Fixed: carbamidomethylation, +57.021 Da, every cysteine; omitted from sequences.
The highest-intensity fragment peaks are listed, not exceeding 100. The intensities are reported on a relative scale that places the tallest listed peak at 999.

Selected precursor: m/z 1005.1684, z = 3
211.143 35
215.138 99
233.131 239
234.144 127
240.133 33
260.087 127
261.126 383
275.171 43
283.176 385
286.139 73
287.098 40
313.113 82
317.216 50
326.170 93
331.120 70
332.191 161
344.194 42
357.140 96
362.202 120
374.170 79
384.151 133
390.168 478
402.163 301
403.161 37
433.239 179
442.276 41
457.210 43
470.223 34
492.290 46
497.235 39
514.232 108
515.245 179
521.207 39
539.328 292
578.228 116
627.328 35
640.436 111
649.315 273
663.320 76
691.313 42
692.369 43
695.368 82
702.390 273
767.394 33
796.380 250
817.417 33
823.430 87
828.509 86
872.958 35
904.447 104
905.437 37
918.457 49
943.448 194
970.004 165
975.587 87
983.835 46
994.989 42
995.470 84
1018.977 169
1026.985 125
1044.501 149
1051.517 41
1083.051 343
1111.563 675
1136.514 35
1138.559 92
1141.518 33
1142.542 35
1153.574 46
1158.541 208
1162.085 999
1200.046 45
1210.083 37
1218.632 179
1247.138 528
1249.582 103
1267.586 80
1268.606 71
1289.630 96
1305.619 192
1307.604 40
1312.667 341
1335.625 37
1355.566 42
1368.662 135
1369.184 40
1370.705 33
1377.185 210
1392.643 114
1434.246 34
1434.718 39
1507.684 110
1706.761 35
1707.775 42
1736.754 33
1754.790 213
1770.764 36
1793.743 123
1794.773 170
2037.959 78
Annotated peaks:
492.290	y4
692.369	y6 +AE
1289.630	y11
823.430	y14(2+) +LSR
872.958	y15(2+) +V
970.004	y17(2+) +GH
1083.051	y19(2+) +PE
1111.563	y20(2+) +G
1162.085	y21(2+) +T
1218.632	y22(2+) +I
1247.138	y23(2+) +G
1312.667	y24(2+) +M
1377.185	y25(2+) +E
918.457	y25(3+)
261.126	b2 +M(+15.99)L
390.168	b3 +E
521.207	b4 +M
578.228	b5 +G
691.313	b6 +I
1153.574	y21-17(2+)
1368.662	y25-17(2+)
326.170	b3-64
457.210	b4-64
514.232	b5-64
233.131	a2
663.320	a6
983.835	precursor-64(3+)
215.138	int. IT
Proposed peptide: M(+15.99)LEMGITGPEGHVLSRPEELEAEAVFR (very strong)
Theoretical neutral mass: 3012.4685 Da; Explained intensity: 45%; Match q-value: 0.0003; From protein: Dihydropyrimidinase-related protein 3 (Dpysl3, Q62188); Position in protein: 212-238; Observed mass: 3012.483 Da; Residues the ladder does not order: M1-L2, P9-E10, G11-H12, L14-R16, P17-E21, A22-E23, A24-R27

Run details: The sample derives from Mus musculus. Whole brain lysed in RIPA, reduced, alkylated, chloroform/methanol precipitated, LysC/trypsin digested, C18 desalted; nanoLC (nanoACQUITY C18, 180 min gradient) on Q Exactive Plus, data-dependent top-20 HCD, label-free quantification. Conditions of this sample: material: whole brain; genotype: wild type (Grb2 fl/fl control). Protein digestion was performed with trypsin. Acquired on Q Exactive Plus with HCD.